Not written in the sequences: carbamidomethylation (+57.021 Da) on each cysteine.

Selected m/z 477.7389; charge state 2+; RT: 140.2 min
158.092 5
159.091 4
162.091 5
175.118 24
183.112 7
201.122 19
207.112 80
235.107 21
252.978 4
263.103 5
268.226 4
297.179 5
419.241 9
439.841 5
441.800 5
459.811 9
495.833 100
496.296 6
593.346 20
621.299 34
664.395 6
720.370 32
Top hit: SFVSDLMR
Reliability: 98%
Close rivals: nothing close
Modifications: none; Monoisotopic mass: 953.4641 Da; Order taken from the database: S1-F2, S4-D5, L6-M7
Matched peaks:
158.092 5 y1-17
159.091 4 none
162.091 5 none
175.118 24 y1
183.112 7 none
201.122 19 none
207.112 80 a2
235.107 21 b2
252.978 4 none
263.103 5 none
268.226 4 none
297.179 5 none
419.241 9 y3
439.841 5 none
441.800 5 none
459.811 9 none
495.833 100 none
496.296 6 none
593.346 20 none
621.299 34 y5
664.395 6 none
720.370 32 y6

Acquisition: Derived from Pseudomonas aeruginosa PAO1. Conditions of this sample: material: cells; medium: M9 minimal medium; time: 16 h (mid-log phase). The digestion used trypsin. Measured on Q Exactive.